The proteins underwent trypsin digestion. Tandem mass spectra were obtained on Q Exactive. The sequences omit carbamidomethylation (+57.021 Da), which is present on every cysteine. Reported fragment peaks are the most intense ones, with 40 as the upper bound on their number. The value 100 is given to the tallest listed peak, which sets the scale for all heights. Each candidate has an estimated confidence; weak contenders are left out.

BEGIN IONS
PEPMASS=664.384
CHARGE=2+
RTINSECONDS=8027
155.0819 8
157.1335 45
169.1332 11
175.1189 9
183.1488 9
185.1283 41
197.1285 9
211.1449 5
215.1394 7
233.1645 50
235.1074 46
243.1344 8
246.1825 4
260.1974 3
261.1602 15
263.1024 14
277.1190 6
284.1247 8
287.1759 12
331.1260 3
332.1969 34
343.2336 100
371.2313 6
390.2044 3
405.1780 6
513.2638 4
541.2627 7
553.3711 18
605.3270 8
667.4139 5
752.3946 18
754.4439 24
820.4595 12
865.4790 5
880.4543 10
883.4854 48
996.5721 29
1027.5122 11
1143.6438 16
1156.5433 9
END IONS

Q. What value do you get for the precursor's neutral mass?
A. Mass (neutral) 1326.753 Da, computed as (m/z − 1.00728) × 2.

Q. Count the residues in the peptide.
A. The peptide has 12 residues.

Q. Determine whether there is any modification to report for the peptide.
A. No, there is none to report.

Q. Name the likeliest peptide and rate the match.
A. ALFIESNPIPVK
Match confidence: 0.99

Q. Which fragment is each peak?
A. {"y2": 246.1825, "y3": 343.2336, "y5": 553.3711, "y6": 667.4139, "y7": 754.4439, "y8": 883.4854, "y9": 996.5721, "y10": 1143.6438, "b2": 185.1283, "b3": 332.1969, "y8-H2O": 865.4790, "a2": 157.1335, "internal PV-CO": 169.1332, "internal PI-CO": 183.1488, "internal PV": 197.1285, "internal PI": 211.1449, "internal IE-CO": 215.1394, "internal LF-CO": 233.1645, "internal IE": 243.1344, "internal LF": 261.1602, "internal ESN": 331.1260, "internal FIE": 390.2044}

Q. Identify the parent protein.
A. 4-hydroxy-tetrahydrodipicolinate synthase (dapA, Q9I4W3), residues 242 to 253.